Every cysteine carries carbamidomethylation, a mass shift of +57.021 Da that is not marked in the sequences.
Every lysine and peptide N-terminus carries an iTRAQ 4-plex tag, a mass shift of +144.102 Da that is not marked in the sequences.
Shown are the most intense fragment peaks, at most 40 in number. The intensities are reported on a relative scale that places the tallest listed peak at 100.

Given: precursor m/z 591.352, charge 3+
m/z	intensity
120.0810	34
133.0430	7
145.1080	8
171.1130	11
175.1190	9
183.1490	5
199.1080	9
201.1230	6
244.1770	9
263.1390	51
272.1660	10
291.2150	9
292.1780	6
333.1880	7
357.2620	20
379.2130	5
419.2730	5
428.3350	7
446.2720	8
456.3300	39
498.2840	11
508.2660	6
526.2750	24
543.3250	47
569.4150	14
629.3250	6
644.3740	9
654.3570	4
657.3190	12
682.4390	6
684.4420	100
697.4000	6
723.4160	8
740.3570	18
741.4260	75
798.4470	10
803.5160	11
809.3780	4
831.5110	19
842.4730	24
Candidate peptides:
1. VLVLDFVTPTPLGTR	99%
Theoretical neutral mass: 1771.0366 Da
Explained intensity: 71%
Bonds covered: 13 of 14
Organism: Mus musculus
Measured neutral mass: 1771.034 Da
Order not shown by the fragments: G13-T14
Fragment assignments:
684.4420: b5
741.4260: y7
543.3250: y5
456.3300: b3
120.0810: imm F
842.4730: y8
357.2620: b2
831.5110: b6
569.4150: b4
171.1130: internal LG
803.5160: a6
272.1660: y5^2+
199.1080: internal TP
644.3740: y6
175.1190: y1
244.1770: b1
723.4160: y7-H2O
446.2720: y4
145.1080: cleaved tag
428.3350: a3
333.1880: y3
201.1230: internal VT

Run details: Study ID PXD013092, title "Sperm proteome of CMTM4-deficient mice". Sample: Mus musculus. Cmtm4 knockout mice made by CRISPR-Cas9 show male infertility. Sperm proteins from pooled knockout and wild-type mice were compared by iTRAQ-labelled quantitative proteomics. Recorded for this sample: material: sperm; itraq mix: Cmtm4 knockout and wild type. enzyme=trypsin. The mass spectrometer was Q Exactive.